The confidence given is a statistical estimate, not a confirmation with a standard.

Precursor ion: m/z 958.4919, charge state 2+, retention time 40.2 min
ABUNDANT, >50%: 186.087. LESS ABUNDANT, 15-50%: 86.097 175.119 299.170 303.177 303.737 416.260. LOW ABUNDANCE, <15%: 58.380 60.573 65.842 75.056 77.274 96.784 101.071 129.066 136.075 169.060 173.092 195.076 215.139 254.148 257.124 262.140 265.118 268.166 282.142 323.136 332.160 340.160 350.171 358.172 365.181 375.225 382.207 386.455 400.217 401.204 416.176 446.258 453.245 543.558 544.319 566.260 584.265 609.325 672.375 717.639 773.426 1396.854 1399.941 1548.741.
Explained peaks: y1 +R 175.119, y2 +Q 303.177, y3 +L 416.260, y4 +Q 544.319, y5 +Q 672.375, y6 +T 773.426, b2 +GQ 186.087, b3 +I 299.170, b4 +T 400.217, b2-NH3 169.060, b3-NH3 282.142, b4-H2O 382.207, b5-H2O 453.245, int(TA) 173.092, int(IT) 215.139, int(QQ) 257.124, int(QQT-H2O) 340.160, int(QQT) 358.172, int(ITAD) 401.204, int(TADQ) 416.176, L/I immonium 86.097, Q immonium 101.071
ID: GQITADQQTSLTQQLQR
P(correct): 0.99
PTMs: none
Calculated mass: 1914.9759 Da
Bond coverage: 9 of 16
Observed mass: 1914.969 Da
Order taken from the database: G1-Q2, A5-L11

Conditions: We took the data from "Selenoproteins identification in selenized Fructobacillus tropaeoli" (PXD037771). This sample is of Fructobacillus tropaeoli origin. Sample conditions: strain: CRL 2034; material: cell-free extract; medium: MRSf; time: 24 h growth; extract: size-exclusion chromatography selenium peak fraction, trypsin digest. Protease for the digest: trypsin. Mass spectrometer: Q Exactive HF. Fragmentation method: HCD.